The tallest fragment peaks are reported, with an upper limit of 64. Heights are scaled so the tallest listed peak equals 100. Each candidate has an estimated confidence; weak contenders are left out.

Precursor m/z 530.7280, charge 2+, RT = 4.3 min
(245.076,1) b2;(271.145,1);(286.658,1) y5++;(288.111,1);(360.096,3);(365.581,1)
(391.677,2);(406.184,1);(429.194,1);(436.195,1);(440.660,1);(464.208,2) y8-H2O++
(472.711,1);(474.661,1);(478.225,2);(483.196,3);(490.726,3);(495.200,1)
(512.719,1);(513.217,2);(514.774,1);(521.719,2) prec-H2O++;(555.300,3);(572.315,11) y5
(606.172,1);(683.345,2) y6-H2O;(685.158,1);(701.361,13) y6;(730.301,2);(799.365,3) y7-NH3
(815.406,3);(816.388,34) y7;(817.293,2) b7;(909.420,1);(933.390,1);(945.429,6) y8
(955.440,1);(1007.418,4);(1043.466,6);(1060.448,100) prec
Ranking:
1. DEDEDGRPK | 0.99
Formula: C41H65N13O20 | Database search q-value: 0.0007 | Measured neutral mass: 1059.441 Da | Cleavage: one end was not made by the enzyme

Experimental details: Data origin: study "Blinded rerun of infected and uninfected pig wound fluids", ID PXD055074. The origin of the sample is Sus scrofa domesticus. The enzyme used for digestion was trypsin. Which instrument? timsTOF HT.